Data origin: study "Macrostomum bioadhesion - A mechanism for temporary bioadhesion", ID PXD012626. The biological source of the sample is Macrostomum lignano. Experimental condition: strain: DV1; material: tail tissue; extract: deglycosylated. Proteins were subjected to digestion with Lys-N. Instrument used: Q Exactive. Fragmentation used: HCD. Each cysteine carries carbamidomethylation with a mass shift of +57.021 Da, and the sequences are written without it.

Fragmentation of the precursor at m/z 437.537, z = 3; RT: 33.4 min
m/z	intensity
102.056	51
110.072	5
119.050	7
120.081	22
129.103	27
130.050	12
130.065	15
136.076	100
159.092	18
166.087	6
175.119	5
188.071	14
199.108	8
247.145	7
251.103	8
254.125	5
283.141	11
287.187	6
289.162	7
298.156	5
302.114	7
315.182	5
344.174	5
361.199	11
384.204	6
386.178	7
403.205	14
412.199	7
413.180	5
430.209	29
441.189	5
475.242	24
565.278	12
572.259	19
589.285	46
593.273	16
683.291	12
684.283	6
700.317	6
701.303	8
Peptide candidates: {"KWDYENNRW": "99%"}
Modified residues: none | Calculated mass: 1309.5840 Da | Share of listed intensity explained: 65% | Bond coverage: 6 of 8 | Measured neutral mass: 1309.589 Da | Order not shown by the fragments: K1-W2, R8-W9
Identified fragments:
102.056: imm E
136.076: imm Y
159.092: imm W
287.187: a2+
298.156: b2-NH3+
302.114: internal WD
315.182: b2+
344.174: y2-NH3+
361.199: y2+
412.199: b3-H2O+
413.180: b3-NH3+
430.209: b3+
475.242: y3+
565.278: a4+
572.259: y4-NH3+
589.285: y4+
593.273: b4+
700.317: y5-H2O+
701.303: y5-NH3+